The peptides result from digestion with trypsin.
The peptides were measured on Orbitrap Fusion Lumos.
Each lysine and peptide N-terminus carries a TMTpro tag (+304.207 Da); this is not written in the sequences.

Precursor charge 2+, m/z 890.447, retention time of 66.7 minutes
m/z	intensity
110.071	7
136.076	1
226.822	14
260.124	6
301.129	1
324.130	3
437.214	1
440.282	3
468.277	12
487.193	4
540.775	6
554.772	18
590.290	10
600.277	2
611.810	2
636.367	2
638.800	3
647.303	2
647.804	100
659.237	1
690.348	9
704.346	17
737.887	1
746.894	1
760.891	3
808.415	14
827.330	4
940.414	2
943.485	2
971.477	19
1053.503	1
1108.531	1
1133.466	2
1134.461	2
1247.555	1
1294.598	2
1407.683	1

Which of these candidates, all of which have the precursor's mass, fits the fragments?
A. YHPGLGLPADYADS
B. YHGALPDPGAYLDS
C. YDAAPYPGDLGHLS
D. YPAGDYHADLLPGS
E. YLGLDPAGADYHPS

D, which is YPAGDYHADLLPGS. b and y ions matched: 1 for A, 1 for B, 1 for C, 13 for D and 2 for E.

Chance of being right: 99%
Ions assigned:
110.07 Imm-H
136.08 Imm-Y
260.12 y3
301.13 YH internal
324.13 HAD internal
437.21 HADL internal
440.28 a1
468.28 b1
487.19 DYHA internal
554.77 b7^2
590.29 b8^2
636.37 b3
638.80 b9-H2O^2
647.80 b9^2
704.35 b10^2
760.89 b11^2
808.42 b5
943.49 a6
971.48 b6
1108.53 b7
1294.60 b9
1407.68 b10